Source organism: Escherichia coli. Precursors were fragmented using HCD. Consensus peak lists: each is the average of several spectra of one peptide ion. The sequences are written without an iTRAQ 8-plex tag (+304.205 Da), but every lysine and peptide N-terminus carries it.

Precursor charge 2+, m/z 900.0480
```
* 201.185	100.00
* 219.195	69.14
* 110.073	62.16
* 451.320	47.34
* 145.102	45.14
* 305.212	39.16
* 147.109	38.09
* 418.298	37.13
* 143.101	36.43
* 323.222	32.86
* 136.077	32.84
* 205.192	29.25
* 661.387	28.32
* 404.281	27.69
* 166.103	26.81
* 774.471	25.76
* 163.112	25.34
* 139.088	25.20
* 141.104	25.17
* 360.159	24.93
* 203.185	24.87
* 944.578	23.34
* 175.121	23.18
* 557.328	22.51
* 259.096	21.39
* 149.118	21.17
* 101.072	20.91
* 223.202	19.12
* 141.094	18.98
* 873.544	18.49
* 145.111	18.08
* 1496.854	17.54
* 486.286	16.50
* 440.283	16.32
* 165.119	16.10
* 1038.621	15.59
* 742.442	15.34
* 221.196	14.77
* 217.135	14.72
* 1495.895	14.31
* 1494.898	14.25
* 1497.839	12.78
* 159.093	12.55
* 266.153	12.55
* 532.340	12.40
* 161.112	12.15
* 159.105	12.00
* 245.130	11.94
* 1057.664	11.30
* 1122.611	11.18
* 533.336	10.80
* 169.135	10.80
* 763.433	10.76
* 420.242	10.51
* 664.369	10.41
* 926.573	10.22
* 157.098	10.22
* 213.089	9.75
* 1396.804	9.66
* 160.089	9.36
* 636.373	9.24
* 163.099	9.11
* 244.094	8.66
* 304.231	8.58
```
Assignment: LNEIVAIYQK
Certainty: almost certain, 99%
PTMs: only the fixed ones
Molecular formula: C69[13C]14H139N19[15N]2O22
Calculated monoisotopic mass: 1798.0814 Da
Matched intensity: 23%
Backbone bonds with an ion: 8 of 9
Protein: Hydrogenase-2 large chain (hybC, P0ACE0)
Order not fixed by the main ion series: Y8-Q9
Identified fragments:
- 451.320: y1
- 305.212: tag ion
- 418.298: b1
- 136.077: immonium Y
- 661.387: b3
- 774.471: b4
- 944.578: b6
- 101.072: immonium Q
- 873.544: b5
- 742.442: y3
- 532.340: b2
- 1057.664: b7
- 926.573: y5